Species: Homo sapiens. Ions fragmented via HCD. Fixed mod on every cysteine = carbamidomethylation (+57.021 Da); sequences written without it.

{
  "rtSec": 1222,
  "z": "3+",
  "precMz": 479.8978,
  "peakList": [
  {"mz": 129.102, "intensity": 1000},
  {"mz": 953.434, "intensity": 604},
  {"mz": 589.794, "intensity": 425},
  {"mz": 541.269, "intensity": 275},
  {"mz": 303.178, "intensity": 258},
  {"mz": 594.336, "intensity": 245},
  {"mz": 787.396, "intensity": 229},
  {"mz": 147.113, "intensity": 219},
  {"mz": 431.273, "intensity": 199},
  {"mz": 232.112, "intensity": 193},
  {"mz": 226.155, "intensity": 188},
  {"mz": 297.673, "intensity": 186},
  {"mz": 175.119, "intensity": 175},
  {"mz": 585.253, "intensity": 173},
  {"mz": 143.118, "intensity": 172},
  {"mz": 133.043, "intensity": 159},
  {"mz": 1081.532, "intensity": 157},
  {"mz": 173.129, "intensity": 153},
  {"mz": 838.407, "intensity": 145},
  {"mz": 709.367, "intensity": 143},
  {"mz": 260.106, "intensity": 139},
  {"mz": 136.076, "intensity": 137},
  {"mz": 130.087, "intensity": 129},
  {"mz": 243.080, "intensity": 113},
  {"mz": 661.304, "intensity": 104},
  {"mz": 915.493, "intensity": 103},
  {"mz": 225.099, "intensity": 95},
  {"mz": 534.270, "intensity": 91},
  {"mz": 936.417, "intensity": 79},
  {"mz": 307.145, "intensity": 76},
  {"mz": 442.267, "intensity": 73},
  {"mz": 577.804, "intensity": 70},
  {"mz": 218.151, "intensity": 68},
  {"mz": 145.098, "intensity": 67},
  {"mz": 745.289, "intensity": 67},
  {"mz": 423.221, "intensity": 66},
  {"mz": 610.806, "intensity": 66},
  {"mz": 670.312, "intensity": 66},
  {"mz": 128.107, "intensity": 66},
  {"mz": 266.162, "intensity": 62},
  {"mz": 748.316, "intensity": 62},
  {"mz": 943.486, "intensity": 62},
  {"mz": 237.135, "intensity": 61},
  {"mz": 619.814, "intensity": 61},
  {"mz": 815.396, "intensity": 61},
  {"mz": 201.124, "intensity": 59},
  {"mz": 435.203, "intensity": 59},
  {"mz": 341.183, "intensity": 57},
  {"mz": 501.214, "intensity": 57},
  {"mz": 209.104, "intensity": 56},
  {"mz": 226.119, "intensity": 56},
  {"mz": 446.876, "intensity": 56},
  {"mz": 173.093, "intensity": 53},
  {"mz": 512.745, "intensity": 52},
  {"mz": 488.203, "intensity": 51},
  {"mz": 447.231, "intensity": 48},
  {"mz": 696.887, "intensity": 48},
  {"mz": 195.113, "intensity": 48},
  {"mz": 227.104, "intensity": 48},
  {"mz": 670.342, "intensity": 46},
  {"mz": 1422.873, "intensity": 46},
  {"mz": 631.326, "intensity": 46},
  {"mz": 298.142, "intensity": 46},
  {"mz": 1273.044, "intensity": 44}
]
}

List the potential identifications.
VCPKDEDYKQR (prob. 0.99)

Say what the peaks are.
133.04 is C(cam) immonium, 136.08 is Y immonium, 175.12 is y1, 226.16 is int PK, 232.11 is a2, 260.11 is b2, 297.67 is y4^2+, 303.18 is y2, 341.18 is int PKD, 431.27 is y3, 446.88 is y10^3+, 488.20 is int KDED, 501.21 is int CPKD, 541.27 is y8^2+, 585.25 is int PKDED, 589.79 is y9^2+, 594.34 is y4, 661.30 is y10-17^2+, 709.37 is y5, 748.32 is int PKDEDY, 838.41 is y6, 936.42 is y7-17, 953.43 is y7, 1081.53 is y8